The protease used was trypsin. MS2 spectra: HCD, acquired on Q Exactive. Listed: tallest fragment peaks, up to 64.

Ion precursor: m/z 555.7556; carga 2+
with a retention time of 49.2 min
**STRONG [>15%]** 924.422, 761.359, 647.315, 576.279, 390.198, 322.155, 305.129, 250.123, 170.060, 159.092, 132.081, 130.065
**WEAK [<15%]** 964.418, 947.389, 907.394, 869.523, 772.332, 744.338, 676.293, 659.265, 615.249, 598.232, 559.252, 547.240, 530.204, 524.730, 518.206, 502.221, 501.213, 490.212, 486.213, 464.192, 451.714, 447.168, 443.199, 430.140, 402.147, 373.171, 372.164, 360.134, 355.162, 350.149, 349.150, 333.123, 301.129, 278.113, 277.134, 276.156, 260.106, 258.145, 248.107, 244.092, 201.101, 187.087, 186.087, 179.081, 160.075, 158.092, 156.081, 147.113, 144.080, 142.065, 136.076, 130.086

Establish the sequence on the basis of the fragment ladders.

Precursor m/z 555.7556 at 2+ works out to 1109.497 Da neutral mass.

Series: y; read from: C-terminus; start: water plus a proton (19.018):
y1 147.113: +128.095 = K
y2 276.156: +129.043 = E
y3 390.198: +114.042 = N
y4 576.279: +186.081 = W
y5 647.315: +71.036 = A
y6 761.359: +114.044 = N
y7 924.422: +163.063 = Y
MH+ minus the last y ion: 186.08 = W

Starting from a proton (1.007), the b series reads from the N-terminus:
b2 350.149: +349.142 = tentatively W + Y, order unknown
b3 464.192: +114.043 = N

Result: WYNAWNEK, 1109.493 Da (calculated).

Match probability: 99%
Ions assigned: y1-NH3 at 130.086; immonium Y at 136.076; y1 at 147.113; int. NA-CO at 158.092; immonium W at 159.092; int. NA at 186.087; int. NE at 244.092; y2-H2O at 258.145; y2 at 276.156; int. YN at 278.113; int. WN at 301.129; a2 at 322.155; int. YNA at 349.150; b2 at 350.149; int. NAW at 372.164; y3-NH3 at 373.171; y3 at 390.198; b3-NH3 at 447.168; b3 at 464.192; int. NAWN at 486.213; int. AWNE at 501.213; b4-NH3 at 518.206; parent-NH3^2 at 547.240; y4-NH3 at 559.252; y4 at 576.279; y5 at 647.315; y6-NH3 at 744.338; y6 at 761.359; y7-NH3 at 907.394; y7 at 924.422